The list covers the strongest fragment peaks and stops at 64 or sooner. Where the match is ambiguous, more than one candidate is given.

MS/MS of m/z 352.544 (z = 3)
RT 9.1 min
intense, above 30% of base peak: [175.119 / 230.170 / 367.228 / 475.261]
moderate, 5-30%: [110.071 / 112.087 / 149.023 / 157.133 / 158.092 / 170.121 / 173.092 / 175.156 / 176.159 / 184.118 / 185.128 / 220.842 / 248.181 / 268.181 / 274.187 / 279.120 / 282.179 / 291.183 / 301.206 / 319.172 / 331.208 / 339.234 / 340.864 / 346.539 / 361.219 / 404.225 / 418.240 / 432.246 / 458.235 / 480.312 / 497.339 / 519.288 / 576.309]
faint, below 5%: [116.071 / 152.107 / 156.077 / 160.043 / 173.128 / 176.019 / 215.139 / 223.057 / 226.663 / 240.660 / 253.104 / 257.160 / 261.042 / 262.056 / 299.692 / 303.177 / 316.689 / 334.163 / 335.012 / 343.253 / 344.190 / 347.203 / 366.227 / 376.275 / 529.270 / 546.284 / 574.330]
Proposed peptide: [TMT6plex]-HLTNSVR - 0.99
Formula: C42[13C]4H79N14[15N]O13 | Calculated monoisotopic mass: 1054.6086 Da | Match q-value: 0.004 | Neutral mass: 1054.610 Da | Order not fixed by the main ion series: none
Ions assigned:
b1+: 367.228
y4+: 475.261
y1+: 175.119
cleaved tag: 230.170
imm H: 110.071
y5+: 576.309
b1++: 184.118
y3+: 361.219
a1+: 339.234
b2+: 480.312
precursor-H2O+++: 346.539
b3-H2O++: 282.179
b3++: 291.183
y4-NH3+: 458.235
y1-NH3+: 158.092
b6-H2O++: 432.246
imm R-NH3: 112.087
y2+: 274.187
y2-NH3+: 257.160
b2++: 240.660
int(LT): 215.139
y3-NH3+: 344.190

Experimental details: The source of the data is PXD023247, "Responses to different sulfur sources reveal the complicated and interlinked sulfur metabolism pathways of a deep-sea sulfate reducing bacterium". Material from Oceanidesulfovibrio marinus was analysed. Recorded for this sample: run type: fraction series; strain: CS1; material: cells. The digesting enzyme was trypsin. For these measurements the instrument was Q Exactive Plus and fragmentation was done by HCD.